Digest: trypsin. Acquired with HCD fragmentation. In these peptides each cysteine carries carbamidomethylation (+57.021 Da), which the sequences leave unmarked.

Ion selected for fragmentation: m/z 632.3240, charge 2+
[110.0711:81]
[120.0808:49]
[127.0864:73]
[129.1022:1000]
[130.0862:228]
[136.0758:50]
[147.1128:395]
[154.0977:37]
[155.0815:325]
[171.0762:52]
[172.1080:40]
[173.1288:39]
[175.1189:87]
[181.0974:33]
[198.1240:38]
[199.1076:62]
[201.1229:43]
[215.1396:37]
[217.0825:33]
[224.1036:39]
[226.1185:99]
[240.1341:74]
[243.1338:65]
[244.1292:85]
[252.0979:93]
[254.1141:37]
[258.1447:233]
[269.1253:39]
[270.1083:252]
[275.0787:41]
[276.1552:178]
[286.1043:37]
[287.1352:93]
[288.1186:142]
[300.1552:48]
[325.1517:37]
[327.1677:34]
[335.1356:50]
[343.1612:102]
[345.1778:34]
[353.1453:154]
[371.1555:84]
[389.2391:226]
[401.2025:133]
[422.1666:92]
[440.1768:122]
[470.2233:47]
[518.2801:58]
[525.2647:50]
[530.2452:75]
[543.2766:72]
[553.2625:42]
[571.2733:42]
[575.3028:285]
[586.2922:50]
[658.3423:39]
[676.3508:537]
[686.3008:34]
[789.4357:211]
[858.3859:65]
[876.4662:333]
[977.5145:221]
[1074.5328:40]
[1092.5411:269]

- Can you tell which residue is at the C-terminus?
  K (lysine).

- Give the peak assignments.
  - 129.1022: y_1-H2O
- 130.0862: y_1-NH3
- 147.1128: y_1
- 172.1080: b_1
- 173.1288: int SI-CO
- 201.1229: int SI
- 215.1396: int IT
- 217.0825: int DT
- 243.1338: int EL
- 258.1447: y_2-H2O
- 269.1253: b_2-H2O
- 270.1083: b_2-NH3
- 276.1552: y_2
- 287.1352: b_2
- 288.1186: int TGE
- 300.1552: int GEL
- 345.1778: b_6²⁺
- 371.1555: b_3-NH3
- 389.2391: y_3
- 401.2025: int ITGE
- 518.2801: y_4
- 571.2733: b_5-NH3
- 575.3028: y_5
- 658.3423: y_6-H2O
- 676.3508: y_6
- 789.4357: y_7
- 858.3859: b_8-NH3
- 876.4662: y_8
- 977.5145: y_9
- 1074.5328: y_10-H2O
- 1092.5411: y_10

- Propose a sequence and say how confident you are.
  [Carbamyl]-KDTSITGELEK
ID confidence: firm

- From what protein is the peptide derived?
  Myosin-11 (MYH11, P35749), residues 206 to 216.

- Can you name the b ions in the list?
  b1, b2 and b6.